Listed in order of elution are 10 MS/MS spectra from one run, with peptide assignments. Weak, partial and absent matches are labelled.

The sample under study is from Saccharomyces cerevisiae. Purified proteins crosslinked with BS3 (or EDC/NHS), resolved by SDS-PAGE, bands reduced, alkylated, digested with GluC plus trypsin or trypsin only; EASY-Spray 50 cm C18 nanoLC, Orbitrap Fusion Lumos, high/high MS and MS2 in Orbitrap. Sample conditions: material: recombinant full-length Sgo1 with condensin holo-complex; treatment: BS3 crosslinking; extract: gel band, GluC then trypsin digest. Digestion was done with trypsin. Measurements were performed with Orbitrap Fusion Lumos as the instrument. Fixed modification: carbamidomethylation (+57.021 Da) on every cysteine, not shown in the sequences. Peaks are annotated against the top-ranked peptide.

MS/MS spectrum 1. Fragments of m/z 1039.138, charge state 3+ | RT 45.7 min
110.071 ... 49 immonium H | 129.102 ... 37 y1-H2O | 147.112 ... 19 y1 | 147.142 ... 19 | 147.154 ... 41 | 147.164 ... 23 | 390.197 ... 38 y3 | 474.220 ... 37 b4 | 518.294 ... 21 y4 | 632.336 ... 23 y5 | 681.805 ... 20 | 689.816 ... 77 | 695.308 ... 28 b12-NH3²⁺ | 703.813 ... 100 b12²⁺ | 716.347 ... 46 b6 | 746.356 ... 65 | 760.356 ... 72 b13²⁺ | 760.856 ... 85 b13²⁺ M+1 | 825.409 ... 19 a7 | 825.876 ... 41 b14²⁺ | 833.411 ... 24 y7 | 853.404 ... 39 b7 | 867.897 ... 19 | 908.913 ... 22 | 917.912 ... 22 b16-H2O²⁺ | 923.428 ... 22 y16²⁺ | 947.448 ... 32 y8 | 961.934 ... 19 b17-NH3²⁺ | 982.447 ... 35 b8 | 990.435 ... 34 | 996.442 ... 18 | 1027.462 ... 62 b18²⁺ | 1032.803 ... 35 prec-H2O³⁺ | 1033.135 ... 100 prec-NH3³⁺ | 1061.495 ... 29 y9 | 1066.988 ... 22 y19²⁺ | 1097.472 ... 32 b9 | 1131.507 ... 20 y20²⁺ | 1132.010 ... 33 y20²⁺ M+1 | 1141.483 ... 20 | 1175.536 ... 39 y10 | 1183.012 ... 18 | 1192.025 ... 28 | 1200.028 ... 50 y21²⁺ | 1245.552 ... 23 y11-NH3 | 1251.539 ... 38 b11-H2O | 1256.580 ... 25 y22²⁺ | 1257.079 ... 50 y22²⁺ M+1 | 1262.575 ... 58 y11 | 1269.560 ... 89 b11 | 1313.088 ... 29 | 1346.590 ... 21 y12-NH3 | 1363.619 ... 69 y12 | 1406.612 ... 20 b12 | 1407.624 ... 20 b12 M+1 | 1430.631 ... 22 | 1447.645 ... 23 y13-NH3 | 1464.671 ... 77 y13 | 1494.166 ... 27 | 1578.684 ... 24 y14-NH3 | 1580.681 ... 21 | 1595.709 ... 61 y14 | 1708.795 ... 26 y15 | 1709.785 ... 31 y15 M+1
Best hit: KTEDEIHEDTAHLMTTSNNNSNNKNEK with an M+1 precursor 0.99

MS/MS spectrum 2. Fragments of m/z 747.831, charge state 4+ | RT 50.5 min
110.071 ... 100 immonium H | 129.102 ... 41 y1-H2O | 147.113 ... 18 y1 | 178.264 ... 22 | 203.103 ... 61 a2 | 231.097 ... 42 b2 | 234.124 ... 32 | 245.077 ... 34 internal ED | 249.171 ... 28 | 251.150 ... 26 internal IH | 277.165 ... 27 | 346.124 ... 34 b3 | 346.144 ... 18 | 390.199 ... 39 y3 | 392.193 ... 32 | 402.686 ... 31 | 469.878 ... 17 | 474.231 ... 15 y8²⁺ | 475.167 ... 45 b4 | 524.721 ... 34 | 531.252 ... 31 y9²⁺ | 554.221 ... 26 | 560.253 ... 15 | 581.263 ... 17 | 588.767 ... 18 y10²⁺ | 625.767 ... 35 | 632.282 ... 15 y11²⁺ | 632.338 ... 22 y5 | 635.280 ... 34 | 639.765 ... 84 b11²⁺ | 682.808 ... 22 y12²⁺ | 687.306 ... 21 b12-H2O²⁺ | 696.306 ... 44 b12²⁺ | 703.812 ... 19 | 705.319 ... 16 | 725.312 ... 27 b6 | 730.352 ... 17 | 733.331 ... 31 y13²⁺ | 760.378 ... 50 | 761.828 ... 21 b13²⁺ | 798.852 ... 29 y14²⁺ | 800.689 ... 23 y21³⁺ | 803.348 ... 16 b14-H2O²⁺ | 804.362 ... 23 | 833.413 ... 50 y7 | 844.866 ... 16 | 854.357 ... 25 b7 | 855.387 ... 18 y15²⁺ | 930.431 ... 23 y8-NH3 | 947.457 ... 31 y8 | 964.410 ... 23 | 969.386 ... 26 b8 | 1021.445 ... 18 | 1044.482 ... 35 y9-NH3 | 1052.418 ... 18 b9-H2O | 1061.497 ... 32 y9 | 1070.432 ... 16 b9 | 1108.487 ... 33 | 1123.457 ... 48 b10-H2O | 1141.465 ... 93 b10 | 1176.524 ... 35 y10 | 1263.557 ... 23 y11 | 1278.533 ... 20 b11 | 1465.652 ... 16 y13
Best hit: TEDEIHEDTAHLMTTSN[Deamidated]NNSNNKNEK with an M+1 precursor 0.90

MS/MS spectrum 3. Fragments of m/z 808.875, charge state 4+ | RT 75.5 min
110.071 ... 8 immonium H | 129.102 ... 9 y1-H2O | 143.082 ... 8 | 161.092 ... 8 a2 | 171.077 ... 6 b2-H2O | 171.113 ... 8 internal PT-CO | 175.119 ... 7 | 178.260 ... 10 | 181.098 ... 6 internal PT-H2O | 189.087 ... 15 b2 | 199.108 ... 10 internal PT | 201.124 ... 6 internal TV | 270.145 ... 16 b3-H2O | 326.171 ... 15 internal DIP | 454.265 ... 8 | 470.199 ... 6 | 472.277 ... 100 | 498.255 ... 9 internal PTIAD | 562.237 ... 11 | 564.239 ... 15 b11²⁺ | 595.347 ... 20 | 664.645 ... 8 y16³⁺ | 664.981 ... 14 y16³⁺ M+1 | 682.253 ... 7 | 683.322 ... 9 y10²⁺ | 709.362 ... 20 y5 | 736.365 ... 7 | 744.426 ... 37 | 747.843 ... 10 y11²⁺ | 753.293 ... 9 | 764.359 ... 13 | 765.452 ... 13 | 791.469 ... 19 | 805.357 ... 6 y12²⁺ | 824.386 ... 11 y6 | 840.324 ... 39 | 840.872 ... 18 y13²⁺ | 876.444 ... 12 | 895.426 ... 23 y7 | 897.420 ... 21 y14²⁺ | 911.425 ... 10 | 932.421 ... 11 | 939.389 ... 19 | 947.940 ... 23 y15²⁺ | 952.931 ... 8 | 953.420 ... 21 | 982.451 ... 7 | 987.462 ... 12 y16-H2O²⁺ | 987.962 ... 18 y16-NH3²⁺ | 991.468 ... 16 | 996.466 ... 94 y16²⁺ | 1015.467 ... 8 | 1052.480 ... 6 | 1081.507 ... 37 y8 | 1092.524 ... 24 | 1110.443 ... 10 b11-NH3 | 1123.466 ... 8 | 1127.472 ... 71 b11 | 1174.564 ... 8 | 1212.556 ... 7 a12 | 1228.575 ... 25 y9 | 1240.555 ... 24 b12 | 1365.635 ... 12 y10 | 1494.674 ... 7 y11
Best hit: STVSANHSNNDIPTIADEHFWADNYERK with an M+1 precursor 0.99

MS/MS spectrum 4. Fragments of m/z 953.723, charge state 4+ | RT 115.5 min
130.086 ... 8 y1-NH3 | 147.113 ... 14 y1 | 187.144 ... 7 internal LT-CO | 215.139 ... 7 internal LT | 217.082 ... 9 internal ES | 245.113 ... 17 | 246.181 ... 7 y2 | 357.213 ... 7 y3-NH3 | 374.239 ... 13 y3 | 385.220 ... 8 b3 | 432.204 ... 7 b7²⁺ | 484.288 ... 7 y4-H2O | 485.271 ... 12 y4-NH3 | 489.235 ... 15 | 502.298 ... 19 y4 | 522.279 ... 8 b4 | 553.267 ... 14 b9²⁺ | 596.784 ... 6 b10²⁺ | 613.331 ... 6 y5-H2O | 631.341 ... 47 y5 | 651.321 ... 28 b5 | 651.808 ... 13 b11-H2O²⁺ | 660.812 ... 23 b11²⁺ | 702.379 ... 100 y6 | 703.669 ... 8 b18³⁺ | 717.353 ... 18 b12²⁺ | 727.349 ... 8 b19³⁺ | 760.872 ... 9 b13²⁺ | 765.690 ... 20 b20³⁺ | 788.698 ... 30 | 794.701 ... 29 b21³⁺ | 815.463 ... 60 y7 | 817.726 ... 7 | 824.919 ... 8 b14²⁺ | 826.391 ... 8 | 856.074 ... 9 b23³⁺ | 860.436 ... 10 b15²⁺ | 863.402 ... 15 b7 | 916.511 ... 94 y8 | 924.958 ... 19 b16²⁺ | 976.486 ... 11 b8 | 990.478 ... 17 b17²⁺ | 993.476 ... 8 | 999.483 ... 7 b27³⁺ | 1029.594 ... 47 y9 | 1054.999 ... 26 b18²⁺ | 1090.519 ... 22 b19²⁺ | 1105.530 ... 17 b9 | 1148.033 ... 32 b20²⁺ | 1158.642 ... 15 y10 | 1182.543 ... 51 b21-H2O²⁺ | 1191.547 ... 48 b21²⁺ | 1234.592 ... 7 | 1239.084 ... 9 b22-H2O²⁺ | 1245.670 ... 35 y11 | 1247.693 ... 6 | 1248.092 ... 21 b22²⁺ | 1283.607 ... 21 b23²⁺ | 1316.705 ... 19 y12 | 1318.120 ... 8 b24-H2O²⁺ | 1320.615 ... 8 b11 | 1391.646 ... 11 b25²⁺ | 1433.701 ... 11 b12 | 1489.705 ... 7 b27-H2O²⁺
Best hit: LRDHEPDLESQISKAEMEADSLASELTLAEQQVK with an M+1 precursor 0.99

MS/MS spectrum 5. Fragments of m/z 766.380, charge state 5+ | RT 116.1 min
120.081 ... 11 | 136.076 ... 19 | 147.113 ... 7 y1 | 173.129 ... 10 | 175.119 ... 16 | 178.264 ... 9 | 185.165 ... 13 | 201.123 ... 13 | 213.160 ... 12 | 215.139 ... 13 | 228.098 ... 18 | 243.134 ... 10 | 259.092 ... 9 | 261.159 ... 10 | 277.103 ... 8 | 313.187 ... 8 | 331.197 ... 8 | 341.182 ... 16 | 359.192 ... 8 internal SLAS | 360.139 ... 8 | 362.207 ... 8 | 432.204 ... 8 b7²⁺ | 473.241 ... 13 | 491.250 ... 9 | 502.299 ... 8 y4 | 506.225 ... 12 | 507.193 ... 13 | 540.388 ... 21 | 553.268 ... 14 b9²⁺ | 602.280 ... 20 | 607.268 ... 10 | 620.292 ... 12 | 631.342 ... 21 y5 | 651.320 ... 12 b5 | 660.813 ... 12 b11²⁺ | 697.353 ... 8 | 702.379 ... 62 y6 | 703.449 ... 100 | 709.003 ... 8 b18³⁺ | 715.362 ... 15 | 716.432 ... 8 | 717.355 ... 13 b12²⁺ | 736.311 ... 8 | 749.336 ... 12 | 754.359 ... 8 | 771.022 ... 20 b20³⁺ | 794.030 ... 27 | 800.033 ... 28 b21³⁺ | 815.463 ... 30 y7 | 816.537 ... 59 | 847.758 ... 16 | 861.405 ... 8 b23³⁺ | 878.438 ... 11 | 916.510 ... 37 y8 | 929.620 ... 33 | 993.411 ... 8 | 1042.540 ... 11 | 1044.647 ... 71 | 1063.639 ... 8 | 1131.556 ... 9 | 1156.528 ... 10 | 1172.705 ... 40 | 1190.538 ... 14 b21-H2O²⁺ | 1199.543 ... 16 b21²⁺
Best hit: LRDHEPDLESQISKAEM[Oxidation]EADSLASELTLAEQQVK with an M+1 precursor 0.90

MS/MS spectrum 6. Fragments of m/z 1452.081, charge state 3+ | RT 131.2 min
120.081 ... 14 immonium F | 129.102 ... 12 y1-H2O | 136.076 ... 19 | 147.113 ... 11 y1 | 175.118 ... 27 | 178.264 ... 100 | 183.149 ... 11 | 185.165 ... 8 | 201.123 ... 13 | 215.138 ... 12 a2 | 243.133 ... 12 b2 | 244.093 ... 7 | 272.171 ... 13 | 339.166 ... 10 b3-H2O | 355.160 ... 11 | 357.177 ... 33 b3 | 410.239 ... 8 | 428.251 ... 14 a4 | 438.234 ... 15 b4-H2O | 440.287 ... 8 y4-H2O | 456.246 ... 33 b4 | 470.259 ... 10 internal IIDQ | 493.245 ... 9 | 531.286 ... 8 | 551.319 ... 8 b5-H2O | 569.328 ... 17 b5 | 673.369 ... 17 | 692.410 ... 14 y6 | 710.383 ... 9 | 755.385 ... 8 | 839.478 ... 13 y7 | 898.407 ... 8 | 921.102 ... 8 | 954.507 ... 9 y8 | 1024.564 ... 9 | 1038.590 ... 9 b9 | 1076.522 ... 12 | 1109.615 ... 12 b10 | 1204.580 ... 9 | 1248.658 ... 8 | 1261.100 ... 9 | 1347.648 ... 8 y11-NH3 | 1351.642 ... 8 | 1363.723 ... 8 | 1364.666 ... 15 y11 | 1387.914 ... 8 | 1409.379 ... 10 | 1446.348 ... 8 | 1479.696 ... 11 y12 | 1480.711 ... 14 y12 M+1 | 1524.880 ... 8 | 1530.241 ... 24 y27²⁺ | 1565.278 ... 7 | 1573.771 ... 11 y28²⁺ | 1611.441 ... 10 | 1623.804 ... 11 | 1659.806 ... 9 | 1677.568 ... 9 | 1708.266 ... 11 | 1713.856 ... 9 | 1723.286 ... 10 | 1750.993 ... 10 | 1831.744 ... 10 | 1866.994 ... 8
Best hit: ELNVIIDQLAVSPEQ[Deamidated]IDASPDSLEALIDLCHDFPHLTPK 0.50 or ELNVIIDQLAVSPEQIDASPDSLEALIDLCHDFPHLTPK with an M+1 precursor 0.40
Deamidation and a 13C precursor both add about 1 Da.

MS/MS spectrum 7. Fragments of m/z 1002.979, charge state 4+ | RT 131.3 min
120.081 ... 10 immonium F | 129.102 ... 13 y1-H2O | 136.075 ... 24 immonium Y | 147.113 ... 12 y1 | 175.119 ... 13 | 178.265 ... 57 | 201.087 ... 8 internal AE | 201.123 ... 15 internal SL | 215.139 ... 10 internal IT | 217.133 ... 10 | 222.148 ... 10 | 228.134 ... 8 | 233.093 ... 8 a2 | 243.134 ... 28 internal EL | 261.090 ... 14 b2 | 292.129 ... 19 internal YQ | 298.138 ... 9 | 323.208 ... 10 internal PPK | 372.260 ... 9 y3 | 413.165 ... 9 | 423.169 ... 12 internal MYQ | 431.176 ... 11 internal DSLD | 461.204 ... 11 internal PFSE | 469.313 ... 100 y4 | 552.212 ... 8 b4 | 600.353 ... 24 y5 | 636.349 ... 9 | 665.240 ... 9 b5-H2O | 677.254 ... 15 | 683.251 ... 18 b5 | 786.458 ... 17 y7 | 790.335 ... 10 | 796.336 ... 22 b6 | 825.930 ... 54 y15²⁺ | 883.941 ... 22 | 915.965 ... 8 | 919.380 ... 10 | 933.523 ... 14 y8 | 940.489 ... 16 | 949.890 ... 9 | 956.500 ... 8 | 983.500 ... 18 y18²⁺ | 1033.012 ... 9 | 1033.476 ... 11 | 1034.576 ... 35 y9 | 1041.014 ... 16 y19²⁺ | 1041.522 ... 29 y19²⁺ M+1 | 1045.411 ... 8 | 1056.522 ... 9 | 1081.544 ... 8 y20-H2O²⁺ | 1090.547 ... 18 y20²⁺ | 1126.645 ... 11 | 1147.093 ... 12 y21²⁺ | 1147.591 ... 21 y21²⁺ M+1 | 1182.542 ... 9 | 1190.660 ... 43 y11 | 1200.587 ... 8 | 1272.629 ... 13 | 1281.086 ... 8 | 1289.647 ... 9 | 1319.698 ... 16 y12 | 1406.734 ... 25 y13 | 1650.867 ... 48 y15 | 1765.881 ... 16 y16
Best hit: EMYQMITM[Oxidation]GGNAELELVDSLDPFSEGVTFSVMPPKK with an M+2 precursor 0.98

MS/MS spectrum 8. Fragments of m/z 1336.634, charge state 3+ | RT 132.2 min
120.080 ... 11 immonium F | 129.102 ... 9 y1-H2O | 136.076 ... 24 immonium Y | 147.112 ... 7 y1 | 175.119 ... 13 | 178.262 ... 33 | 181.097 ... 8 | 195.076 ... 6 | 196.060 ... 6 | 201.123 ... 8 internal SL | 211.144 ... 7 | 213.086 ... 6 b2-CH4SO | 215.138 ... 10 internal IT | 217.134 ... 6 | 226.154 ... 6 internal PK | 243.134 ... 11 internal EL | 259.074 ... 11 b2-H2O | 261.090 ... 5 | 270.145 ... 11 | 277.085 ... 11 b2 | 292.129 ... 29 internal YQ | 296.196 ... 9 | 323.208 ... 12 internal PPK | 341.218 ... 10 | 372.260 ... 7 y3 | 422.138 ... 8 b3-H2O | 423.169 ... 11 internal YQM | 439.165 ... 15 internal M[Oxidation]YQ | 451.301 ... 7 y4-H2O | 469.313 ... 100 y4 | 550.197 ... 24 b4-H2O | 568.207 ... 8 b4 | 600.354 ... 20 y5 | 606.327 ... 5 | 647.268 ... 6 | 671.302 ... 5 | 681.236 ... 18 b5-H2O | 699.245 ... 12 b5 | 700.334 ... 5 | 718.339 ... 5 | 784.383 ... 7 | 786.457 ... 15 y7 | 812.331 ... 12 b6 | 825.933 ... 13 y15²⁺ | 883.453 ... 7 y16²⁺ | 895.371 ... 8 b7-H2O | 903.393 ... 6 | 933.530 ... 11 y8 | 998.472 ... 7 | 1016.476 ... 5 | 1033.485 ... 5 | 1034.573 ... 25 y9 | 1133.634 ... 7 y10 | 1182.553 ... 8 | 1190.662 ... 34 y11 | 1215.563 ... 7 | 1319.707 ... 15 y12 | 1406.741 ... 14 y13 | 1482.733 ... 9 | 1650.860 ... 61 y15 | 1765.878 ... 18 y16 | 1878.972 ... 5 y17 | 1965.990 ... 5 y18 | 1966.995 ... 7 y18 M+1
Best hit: EM[Oxidation]YQMITMGGNAELELVDSLDPFSEGVTFSVMPPKK with an M+1 precursor 0.85 or EM[Oxidation]YQMITMGGN[Deamidated]AELELVDSLDPFSEGVTFSVMPPKK 0.15
Deamidation and a 13C precursor both add about 1 Da.

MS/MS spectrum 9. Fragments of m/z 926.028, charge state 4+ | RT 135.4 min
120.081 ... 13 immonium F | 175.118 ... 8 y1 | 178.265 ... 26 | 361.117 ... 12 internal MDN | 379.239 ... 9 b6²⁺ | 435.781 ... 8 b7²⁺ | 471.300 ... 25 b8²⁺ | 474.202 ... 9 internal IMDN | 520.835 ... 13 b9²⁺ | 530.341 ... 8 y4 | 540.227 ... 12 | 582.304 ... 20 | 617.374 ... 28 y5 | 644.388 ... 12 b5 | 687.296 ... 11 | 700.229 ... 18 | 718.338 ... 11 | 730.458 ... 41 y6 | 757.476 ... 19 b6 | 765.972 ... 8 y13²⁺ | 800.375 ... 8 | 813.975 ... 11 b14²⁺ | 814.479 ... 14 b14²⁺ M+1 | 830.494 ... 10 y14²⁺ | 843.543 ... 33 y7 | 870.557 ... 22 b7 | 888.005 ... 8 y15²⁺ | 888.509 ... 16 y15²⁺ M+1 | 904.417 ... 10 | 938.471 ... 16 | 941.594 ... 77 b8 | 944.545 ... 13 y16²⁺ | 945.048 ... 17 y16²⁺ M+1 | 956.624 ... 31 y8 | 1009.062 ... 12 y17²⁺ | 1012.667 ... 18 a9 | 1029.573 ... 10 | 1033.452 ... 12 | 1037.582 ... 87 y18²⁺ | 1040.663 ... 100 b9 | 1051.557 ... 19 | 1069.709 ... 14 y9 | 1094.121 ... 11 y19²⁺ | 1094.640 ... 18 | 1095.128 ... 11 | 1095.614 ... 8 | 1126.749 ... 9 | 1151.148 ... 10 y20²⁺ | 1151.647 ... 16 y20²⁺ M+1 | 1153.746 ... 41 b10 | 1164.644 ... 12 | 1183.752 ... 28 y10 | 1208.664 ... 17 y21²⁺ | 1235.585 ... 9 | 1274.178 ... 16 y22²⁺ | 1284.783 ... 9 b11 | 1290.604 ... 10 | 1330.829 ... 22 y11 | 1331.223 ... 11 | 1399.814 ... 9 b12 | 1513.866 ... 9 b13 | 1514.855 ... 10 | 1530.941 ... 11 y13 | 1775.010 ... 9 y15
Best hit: FRVLQLLAVIMDNIGEIDESLFNLLILSLNKR with an M+1 precursor 0.99

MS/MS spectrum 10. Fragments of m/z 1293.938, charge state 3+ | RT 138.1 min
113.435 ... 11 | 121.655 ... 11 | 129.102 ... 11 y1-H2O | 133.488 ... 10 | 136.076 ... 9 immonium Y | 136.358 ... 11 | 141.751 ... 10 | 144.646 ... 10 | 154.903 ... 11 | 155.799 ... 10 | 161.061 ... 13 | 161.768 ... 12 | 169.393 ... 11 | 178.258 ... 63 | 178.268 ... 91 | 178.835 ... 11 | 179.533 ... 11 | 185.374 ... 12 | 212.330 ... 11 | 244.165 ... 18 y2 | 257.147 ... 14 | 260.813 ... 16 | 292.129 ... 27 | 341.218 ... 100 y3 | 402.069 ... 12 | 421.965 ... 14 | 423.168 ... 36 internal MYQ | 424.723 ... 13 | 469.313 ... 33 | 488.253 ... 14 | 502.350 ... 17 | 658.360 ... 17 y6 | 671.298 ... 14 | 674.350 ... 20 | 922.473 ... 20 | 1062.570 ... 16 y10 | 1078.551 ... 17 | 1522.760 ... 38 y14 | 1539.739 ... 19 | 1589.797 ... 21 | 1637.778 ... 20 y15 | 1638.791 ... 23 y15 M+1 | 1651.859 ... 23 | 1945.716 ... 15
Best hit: EMYQM[Oxidation]ITMGGNAELELVDSLDPFSEGVTFSVMPPK with an M+1 precursor 0.35 or EMYQMITMGGNAELELVDSLDPFSEGVTFSVM[Oxidation]PPK with an M+1 precursor 0.10 or EMYQMITM[Oxidation]GGNAELELVDSLDPFSEGVTFSVMPPK with an M+1 precursor 0.10
These differ only in where the modification sits.